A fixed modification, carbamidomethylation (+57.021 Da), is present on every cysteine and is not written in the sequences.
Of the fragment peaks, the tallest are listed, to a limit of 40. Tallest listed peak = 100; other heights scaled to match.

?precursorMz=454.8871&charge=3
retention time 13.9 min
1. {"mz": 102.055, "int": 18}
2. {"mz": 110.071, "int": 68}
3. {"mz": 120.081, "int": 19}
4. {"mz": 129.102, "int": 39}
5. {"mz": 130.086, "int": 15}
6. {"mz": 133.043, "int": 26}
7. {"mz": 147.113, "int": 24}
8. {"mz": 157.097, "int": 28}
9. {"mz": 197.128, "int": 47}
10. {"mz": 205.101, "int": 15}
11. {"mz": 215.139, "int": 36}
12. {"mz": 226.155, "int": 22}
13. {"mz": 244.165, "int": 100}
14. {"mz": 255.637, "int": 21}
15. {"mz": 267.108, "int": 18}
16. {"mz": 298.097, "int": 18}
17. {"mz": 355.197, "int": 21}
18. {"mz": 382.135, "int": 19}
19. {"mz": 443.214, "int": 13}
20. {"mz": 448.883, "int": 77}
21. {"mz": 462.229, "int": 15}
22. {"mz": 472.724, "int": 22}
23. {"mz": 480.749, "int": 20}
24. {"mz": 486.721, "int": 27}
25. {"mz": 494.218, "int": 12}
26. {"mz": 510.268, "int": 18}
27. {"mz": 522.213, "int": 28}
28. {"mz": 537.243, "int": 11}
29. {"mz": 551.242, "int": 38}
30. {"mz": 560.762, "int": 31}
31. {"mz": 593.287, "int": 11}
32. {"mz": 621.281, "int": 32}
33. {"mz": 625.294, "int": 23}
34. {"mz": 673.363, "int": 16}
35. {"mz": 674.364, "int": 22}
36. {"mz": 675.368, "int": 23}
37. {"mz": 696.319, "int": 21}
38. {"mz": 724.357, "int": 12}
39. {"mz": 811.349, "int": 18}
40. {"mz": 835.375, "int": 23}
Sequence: ELCHVVDHEPK [99%]
Mods: only the fixed ones; Molecular formula: C58H91N17O19S; Calculated mass: 1361.6398 Da; Share of listed intensity explained: 72%; Protein: Acetyl-CoA hydrolase (NEZAVI_LOCUS13281, A0A9P0HMW4)
Annotated peaks:
- y1, 147.113
- y2, 244.165
- y4, 510.268
- y4(2+), 255.637
- y5, 625.294
- y6, 724.357
- y8(2+), 480.749
- y9(2+), 560.762
- y1-H2O, 129.102
- y1-NH3, 130.086
- y2-H2O, 226.155
- y3-H2O, 355.197
- b4-H2O, 522.213
- b5-H2O, 621.281
- b7-H2O, 835.375
- b8-H2O(2+), 486.721
- b9-H2O(2+), 551.242
- a1, 102.055
- a2, 215.139
- precursor-H2O(3+), 448.883
- internal HE, 267.108
- internal CH, 298.097
- internal DHE, 382.135
- immonium H, 110.071
- immonium C(cam), 133.043

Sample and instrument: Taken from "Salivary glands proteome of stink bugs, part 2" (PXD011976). Organism(s): Nezara viridula. Sample details: material: salivary glands; sex and stage: mature female; extract: soluble protein extract, trypsin digest. Enzymatic digestion was performed using trypsin. The instrument used was Q Exactive Plus.